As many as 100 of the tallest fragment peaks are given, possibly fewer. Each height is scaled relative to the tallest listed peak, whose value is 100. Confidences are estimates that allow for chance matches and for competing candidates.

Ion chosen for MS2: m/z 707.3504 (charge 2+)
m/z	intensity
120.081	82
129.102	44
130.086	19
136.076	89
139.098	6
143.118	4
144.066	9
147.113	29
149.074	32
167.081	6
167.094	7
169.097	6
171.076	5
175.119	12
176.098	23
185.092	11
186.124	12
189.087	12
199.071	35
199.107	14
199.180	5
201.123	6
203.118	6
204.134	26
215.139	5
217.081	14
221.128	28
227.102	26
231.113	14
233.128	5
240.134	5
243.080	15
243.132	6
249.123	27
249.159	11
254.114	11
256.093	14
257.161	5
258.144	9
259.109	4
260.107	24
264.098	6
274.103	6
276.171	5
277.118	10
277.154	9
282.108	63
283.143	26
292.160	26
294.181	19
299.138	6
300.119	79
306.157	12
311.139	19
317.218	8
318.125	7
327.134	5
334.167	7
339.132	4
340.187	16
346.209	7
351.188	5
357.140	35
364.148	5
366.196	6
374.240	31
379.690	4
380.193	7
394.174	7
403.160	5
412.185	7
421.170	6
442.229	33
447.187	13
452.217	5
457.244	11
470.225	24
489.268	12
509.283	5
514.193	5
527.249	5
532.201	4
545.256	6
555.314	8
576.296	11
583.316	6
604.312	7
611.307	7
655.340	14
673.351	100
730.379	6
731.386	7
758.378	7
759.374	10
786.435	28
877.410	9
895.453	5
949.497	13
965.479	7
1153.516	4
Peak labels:
673.351 y7
136.076 Y immonium
120.081 F immonium
300.119 b3-H2O
129.102 y1-H2O
357.140 internal PSN[Deamidated]G
199.071 b2-H2O
374.240 y4
147.113 y1
221.128 internal TF-CO
786.435 y8
249.123 internal TF
283.143 internal FY-CO
204.134 y2
470.225 internal PSN[Deamidated]GI
130.086 y1-NH3
311.139 internal FY
217.081 b2
231.113 internal TF-H2O
655.340 y7-H2O
949.497 y9
447.187 b4-H2O
186.124 y2-H2O
189.087 a2
489.268 y5
185.092 internal PS
576.296 y6
249.159 internal YL-CO
277.154 internal YL
317.218 y3
412.185 internal TFY
394.174 internal TFY-H2O
167.081 internal PS-H2O
527.249 internal PSN[Deamidated]GIG
Best hit: DTTFYLPSN[Deamidated]GIGK (0.99)
Modifications: deamidation on N9 | Formula: C64H96N14O22 | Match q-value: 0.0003 | Organism: Treponema denticola | Neutral mass: 1412.686 Da | Order not shown by the fragments: D1-T2, T3-F4

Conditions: Sample origin: Treponema denticola ATCC 35405. The sample: strain: ATCC 35405. Proteins were digested with trypsin. These spectra were measured on Q Exactive.